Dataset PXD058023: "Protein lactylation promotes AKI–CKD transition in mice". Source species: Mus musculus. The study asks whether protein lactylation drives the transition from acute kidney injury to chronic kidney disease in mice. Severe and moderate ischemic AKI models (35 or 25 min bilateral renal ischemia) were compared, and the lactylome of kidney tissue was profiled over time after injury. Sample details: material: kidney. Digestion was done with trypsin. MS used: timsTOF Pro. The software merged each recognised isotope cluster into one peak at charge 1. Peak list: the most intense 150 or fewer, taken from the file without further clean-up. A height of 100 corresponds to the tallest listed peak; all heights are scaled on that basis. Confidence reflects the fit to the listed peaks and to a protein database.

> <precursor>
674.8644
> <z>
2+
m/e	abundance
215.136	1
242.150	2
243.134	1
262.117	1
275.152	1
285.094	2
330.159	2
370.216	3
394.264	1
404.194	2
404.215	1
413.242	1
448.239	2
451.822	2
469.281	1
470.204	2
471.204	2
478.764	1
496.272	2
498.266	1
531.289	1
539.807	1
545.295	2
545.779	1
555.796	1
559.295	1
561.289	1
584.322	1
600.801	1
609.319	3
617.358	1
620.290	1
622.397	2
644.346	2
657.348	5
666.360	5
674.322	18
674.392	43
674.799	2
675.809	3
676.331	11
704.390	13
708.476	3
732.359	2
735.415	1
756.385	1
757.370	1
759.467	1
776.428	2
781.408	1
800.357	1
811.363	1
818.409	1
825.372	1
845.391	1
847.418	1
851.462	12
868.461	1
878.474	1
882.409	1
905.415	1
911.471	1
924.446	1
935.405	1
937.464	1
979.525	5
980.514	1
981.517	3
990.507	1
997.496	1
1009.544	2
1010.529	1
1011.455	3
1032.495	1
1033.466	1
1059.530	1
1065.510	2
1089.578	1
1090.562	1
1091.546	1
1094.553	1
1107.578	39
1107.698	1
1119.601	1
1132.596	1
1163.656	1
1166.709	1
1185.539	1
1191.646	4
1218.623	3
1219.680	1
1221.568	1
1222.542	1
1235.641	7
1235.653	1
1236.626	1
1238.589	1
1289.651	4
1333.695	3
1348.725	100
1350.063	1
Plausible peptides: {"IQQQFSDLK[hydroxyisobutyryl]R": "fairly high"}
Mods: hydroxyisobutyrylation on K9
Molecular formula: C59H97N17O19
Monoisotopic mass: 1347.7147 Da
Precursor mass error: -0.3 ppm
Cleavages seen: 6 of 9
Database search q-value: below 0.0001
Neutral mass: 1347.714 Da
Residues the ladder does not order: D7-R10
Peaks accounted for:
m/z 1348.725: parent
m/z 1107.578: y8
m/z 704.390: y5
m/z 851.462: y6
m/z 1235.641: y9
m/z 666.360: parent-NH3^2
m/z 979.525: y7
m/z 609.319: y9-H2O^2
m/z 1218.623: y9-NH3
m/z 545.295: y8-H2O^2
m/z 732.359: b6
m/z 242.150: b2
m/z 404.194: internal QQF
m/z 617.358: y4
m/z 1089.578: y8-H2O
m/z 498.266: b4
m/z 545.779: y8-NH3^2
m/z 1090.562: y8-NH3